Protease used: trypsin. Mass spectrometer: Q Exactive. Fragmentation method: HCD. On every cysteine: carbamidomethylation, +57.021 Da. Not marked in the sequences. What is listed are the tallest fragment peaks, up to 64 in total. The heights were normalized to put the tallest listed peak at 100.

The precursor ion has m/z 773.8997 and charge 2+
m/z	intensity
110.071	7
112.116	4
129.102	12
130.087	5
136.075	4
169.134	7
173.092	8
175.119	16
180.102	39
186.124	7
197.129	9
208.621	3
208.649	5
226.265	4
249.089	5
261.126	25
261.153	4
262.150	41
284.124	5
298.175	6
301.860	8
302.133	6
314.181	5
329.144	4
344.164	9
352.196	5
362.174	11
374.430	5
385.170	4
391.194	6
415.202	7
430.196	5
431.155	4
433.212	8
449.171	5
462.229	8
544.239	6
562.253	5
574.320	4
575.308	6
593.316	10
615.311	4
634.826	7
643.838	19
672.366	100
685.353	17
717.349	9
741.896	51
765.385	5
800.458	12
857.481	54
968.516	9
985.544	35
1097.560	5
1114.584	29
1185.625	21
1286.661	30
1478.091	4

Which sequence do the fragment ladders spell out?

For the precursor at m/z 773.8997 in charge state 2+, the neutral mass is 1545.785 Da.

y ions in order from the C-terminus, measured from water plus a proton (19.018):
y1 175.119: +156.101 = R
y2 262.150: +87.031 = S
y3 391.194: +129.044 = E
y4 462.229: +71.035 = A
y5 575.308: +113.079 = L/I
y6 672.366: +97.058 = P
y7 800.458: +128.092 = K
y8 857.481: +57.023 = G
y9 985.544: +128.063 = Q
y10 1114.584: +129.040 = E
y11 1185.625: +71.041 = A
y12 1286.661: +101.036 = T
Intact peptide (MH+) less the final y ion: 260.13 = maybe L/I + M(+15.99), or P + Y; order not shown

The b ions, taken from the N-terminus, build up from a proton (1.007):
b2 261.126: +260.119 = maybe L/I + M(+15.99), or P + Y; order not shown
b3 362.174: +101.048 = T
b4 433.212: +71.038 = A
b5 562.253: +129.041 = E

What the steps support is [260.119 Da]TAEQGKPLAESR; they leave the rest open. L is written for L/I.

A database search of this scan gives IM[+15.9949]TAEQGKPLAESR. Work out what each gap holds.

260.119 = IM[+15.9949] (calculated 260.119)
The whole peptide comes to 1545.782 Da, against 1545.785 measured.

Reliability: very strong
Marked peaks: y1 at 175.119, y2 at 262.150, y3 at 391.194, y4 at 462.229, y5 at 575.308, y6 at 672.366, y7 at 800.458, y8 at 857.481, y9 at 985.544, y10 at 1114.584, y11 at 1185.625, y11 2+ at 593.316, y12 at 1286.661, y12 2+ at 643.838, y13 2+ at 717.349, b2 at 261.126, b3 at 362.174, b4 at 433.212, b5 at 562.253, y9-NH3 at 968.516, y10-NH3 at 1097.560, y12-H2O 2+ at 634.826, y13-CH4SO 2+ at 685.353, b2-CH4SO at 197.129, b3-CH4SO at 298.175, b3-H2O at 344.164, b4-H2O at 415.202, b5-H2O at 544.239, p-CH4SO 2+ at 741.896, p-NH3 2+ at 765.385, internal TA at 173.092, internal GK at 186.124, internal M[+15.9949]T at 249.089, internal TAE-H2O at 284.124, internal TAE at 302.133, internal QGK at 314.181, internal AEQ at 329.144, internal TAEQ at 430.196, internal M[+15.9949]TAE at 449.171